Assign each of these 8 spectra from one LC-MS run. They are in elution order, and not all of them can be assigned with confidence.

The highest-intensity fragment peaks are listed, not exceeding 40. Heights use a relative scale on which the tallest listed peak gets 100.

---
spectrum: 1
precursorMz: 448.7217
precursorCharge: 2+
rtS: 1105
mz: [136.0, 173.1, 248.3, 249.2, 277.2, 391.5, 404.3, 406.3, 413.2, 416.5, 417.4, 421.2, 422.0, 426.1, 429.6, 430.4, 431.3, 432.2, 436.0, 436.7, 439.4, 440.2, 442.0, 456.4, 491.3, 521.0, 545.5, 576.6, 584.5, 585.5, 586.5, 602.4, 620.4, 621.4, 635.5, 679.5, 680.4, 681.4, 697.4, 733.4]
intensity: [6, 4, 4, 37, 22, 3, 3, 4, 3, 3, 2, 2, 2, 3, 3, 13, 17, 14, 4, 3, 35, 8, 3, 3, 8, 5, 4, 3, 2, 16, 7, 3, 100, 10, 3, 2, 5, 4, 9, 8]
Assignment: YLEEQSK
P(correct): 0.90
Calculated monoisotopic mass: 895.4287 Da
Precursor error: +0.2 ppm
Assigned peaks:
| m/z | ion |
|---|---|
| 491.3 | y4 |
| 620.4 | y5 |
| 733.4 | y6 |
| 277.2 | b2 |
| 406.3 | b3 |
| 602.4 | y5-H2O |
| 249.2 | a2 |
| 439.4 | precursor-H2O++ |
| 621.4 | y5 iso1 |

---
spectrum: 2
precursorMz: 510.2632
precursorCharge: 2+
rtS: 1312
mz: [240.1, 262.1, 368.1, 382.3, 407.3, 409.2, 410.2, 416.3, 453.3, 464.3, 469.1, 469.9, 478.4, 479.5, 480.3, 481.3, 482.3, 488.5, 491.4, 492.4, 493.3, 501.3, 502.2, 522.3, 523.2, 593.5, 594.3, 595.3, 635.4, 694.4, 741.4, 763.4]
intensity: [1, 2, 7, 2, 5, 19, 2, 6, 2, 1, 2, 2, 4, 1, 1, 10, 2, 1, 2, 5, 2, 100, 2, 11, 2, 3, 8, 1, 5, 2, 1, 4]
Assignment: QQQLIM[Oxidation]DK
P(correct): 0.99
Calculated monoisotopic mass: 1018.5117 Da
Precursor error: +0.1 ppm
Assigned peaks:
| m/z | ion |
|---|---|
| 262.1 | y2 |
| 409.2 | y3 |
| 522.3 | y4 |
| 635.4 | y5 |
| 763.4 | y6 |
| 368.1 | b3-NH3 |
| 481.3 | b4-NH3 |
| 593.5 | b5-H2O |
| 594.3 | b5-NH3 |
| 501.3 | precursor-H2O++ |
| 410.2 | y3 iso1 |
| 482.3 | b4-NH3 iso1 |
| 523.2 | y4 iso1 |
| 595.3 | b5-NH3 iso1 |

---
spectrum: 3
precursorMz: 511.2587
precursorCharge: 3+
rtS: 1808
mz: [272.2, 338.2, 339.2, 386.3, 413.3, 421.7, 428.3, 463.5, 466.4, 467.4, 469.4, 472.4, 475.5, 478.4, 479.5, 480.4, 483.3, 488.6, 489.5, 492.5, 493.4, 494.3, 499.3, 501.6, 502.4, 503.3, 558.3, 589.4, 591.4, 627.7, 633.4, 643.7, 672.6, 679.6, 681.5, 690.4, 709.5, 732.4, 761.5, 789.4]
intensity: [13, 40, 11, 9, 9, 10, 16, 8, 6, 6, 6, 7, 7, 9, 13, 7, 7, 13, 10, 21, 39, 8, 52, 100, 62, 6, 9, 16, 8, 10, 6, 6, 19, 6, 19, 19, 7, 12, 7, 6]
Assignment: AVKDNQDATAEELK
P(correct): 0.90
Calculated monoisotopic mass: 1530.7526 Da
Precursor error: +1.1 ppm
Assigned peaks:
| m/z | ion |
|---|---|
| 589.4 | y5 |
| 690.4 | y6 |
| 761.5 | y7 |
| 681.5 | y12++ |
| 421.7 | b8++ |
| 472.4 | b9++ |
| 386.3 | b7++ or a4 |

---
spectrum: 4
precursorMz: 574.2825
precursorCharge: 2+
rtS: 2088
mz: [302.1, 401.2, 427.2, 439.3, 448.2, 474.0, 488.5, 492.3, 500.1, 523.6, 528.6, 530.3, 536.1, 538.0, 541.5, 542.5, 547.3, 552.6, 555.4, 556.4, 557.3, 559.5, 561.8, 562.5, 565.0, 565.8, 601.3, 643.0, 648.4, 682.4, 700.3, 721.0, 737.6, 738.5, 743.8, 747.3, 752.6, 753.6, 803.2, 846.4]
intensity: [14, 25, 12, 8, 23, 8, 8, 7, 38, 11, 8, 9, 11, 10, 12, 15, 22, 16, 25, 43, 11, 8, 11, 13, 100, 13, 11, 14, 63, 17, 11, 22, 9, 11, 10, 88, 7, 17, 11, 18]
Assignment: DGEVVTVDASR
P(correct): 0.99
Calculated monoisotopic mass: 1146.5517 Da
Precursor error: -1.1 ppm
Assigned peaks:
| m/z | ion |
|---|---|
| 448.2 | y4 |
| 547.3 | y5 |
| 648.4 | y6 |
| 747.3 | y7 |
| 846.4 | y8 |
| 302.1 | b3 |
| 401.2 | b4 |
| 500.1 | b5 |
| 601.3 | b6 |
| 700.3 | b7 |
| 565.0 | precursor-H2O++ |

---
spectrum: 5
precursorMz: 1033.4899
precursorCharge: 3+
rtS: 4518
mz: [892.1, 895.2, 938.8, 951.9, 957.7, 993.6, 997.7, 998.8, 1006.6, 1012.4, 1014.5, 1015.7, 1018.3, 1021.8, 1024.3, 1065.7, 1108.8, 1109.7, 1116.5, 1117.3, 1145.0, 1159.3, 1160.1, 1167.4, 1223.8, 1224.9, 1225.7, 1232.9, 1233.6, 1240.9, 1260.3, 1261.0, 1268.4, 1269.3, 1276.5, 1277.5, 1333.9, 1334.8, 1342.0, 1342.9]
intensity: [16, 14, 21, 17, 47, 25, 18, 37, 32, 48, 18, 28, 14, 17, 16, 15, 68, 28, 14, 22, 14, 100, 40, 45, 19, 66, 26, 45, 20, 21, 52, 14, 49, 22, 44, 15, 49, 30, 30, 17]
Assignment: DLGM[Oxidation]M[Oxidation]AMTYGNVYVAQVAMGADKNQFIK
P(correct): 0.25
Lower-ranked matches: DLGM[Oxidation]MAMTYGNVYVAQVAM[Oxidation]GADKNQFIK (0.20); DLGM[Oxidation]MAM[Oxidation]TYGNVYVAQVAMGADKNQFIK (0.15); DLGMM[Oxidation]AMTYGNVYVAQVAM[Oxidation]GADKNQFIK (0.10)
Assigned peaks, taking the likeliest candidate:
| m/z | ion |
|---|---|
| 892.1 | y16++ |
| 998.8 | y18++ |
| 1108.8 | y20++ |
| 1159.3 | y21++ |
| 1224.9 | y22++ |
| 1260.3 | y23++ |
| 1333.9 | y24++ |
| 957.7 | y26+++ |
| 1225.7 | b23++ |
| 938.8 | y25+++ or b17++ |

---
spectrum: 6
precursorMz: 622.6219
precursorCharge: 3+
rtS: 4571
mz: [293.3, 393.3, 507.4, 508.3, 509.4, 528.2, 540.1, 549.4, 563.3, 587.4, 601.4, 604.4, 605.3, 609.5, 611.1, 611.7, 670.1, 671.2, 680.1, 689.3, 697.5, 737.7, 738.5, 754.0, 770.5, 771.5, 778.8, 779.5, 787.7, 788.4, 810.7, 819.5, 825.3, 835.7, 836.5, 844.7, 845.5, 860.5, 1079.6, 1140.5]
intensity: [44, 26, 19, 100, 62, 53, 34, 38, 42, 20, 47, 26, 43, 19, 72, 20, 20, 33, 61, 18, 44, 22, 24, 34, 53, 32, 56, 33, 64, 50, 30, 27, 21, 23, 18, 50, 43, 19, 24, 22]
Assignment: MDILGADFYNVVSM[Oxidation]M[Oxidation]K
P(correct): 0.90
Calculated monoisotopic mass: 1864.8409 Da
Precursor error: +1.6 ppm
Assigned peaks:
| m/z | ion |
|---|---|
| 528.2 | y4 |
| 697.5 | y12++ |
| 754.0 | y13++ |
| 810.7 | y14++ |
| 601.4 | b6 |
| 1140.5 | b10 |
| 670.1 | b12++ |
| 860.5 | b15++ |

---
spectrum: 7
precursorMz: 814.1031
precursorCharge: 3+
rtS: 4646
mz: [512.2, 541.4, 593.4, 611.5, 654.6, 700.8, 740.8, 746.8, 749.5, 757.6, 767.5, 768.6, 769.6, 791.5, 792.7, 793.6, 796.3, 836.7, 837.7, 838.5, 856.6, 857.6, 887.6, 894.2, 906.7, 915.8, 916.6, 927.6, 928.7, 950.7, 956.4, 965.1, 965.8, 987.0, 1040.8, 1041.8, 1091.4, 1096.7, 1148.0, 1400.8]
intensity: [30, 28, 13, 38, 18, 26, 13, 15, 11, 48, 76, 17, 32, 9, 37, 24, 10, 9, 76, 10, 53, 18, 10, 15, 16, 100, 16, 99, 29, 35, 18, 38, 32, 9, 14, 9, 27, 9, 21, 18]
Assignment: DSPLVVGVGEGENFIASDIPALLK
P(correct): 0.90
Calculated monoisotopic mass: 2439.2897 Da
Precursor error: -0.9 ppm
Assigned peaks:
| m/z | ion |
|---|---|
| 541.4 | y5 |
| 654.6 | y6 |
| 769.6 | y7 |
| 856.6 | y8 |
| 927.6 | y9 |
| 1040.8 | y10 |
| 837.7 | y16++ |
| 915.8 | y18++ |
| 965.1 | y19++ |
| 611.5 | b6 |
| 767.5 | b8 |
| 1400.8 | b14 |
| 700.8 | b14++ |
| 757.6 | b15++ |
| 792.7 | b16++ |
| 836.7 | b17++ |
| 894.2 | b18++ |
| 950.7 | b19++ |
| 1091.4 | b22++ |
| 1148.0 | b23++ |
| 906.7 | y18-H2O++ |
| 593.4 | b6-H2O |
| 749.5 | b8-H2O |
| 768.6 | b8 iso1 |
| 857.6 | y8 iso1 |
| 928.7 | y9 iso1 |
| 1041.8 | y10 iso1 |

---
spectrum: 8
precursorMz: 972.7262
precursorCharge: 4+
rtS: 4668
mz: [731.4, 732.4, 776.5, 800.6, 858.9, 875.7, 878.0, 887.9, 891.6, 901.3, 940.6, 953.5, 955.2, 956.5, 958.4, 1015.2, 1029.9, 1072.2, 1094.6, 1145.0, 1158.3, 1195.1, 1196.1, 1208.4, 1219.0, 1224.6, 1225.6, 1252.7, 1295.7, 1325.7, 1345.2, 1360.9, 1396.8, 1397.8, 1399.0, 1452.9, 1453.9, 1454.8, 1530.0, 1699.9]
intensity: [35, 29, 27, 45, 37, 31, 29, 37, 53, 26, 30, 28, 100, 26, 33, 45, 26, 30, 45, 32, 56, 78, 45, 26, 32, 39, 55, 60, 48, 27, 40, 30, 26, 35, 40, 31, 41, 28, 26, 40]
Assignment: DTTTGDTLC[Propionamide]DPANPIILESMEFPEPVISVAIEPSSK
P(correct): 0.60
Assigned peaks:
| m/z | ion |
|---|---|
| 731.4 | y7 |
| 1452.9 | y14 |
| 800.6 | y15++ |
| 1208.4 | y22++ |
| 1397.8 | y26++ |
| 1094.6 | b10 |
| 1699.9 | b16 |
| 1015.2 | b19++ |
| 1145.0 | b21++ |
| 1219.0 | b22++ |
| 1530.0 | b28++ |
| 1029.9 | y19-H2O++ or y19-NH3++ |

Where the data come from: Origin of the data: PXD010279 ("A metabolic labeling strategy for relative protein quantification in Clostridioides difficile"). Sample species: Clostridioides difficile 630. Experimental condition: strain: 630Δerm; material: cells; extract: cytosolic protein fraction; medium: brain heart infusion (BHI) complex medium; time: late exponential phase; internal standard: 15N-labelled cells grown on 15N-CDCM. Cleaved with trypsin. These are CID spectra acquired on LTQ Orbitrap Velos. Fragment m/z values are accurate only to about 0.5.